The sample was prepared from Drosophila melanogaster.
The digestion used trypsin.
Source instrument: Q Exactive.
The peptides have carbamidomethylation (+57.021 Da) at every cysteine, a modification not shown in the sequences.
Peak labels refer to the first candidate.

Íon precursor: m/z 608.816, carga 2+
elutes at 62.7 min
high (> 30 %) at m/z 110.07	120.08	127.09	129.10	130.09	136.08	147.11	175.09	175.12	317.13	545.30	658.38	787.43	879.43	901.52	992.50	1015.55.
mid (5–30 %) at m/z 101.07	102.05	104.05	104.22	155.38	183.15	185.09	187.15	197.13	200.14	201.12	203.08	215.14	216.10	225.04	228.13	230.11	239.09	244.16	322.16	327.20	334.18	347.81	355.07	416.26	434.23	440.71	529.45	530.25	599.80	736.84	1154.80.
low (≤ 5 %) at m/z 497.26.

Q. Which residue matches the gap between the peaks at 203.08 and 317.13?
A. The residue mass of asparagine (N) is 114.04, which matches the gap of 114.05.

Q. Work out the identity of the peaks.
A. 175.12 is y1+ +R; 416.26 is y3+ +QL; 545.30 is y4+ +E; 658.38 is y5+ +I; 787.43 is y6+ +E; 203.08 is b2+ +AM; 317.13 is b3+ +N; 175.09 is a2+; 101.07 is immonium Q; 102.05 is immonium E; 104.05 is immonium M

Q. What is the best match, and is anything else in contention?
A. AMNLEIEQLR
Confidence in the match: 90%
Could also be: none

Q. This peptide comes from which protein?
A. EG:22E5.5 protein (EG:22E5.5, Q7K7B5), residues 298 to 307; the same sequence is also encoded elsewhere (other genes: 2).

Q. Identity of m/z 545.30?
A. The peak at m/z 545.30 is assigned to y4+, which represents the last 4 residues (EQLR), charge 1+.

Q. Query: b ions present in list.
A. b2 and b3.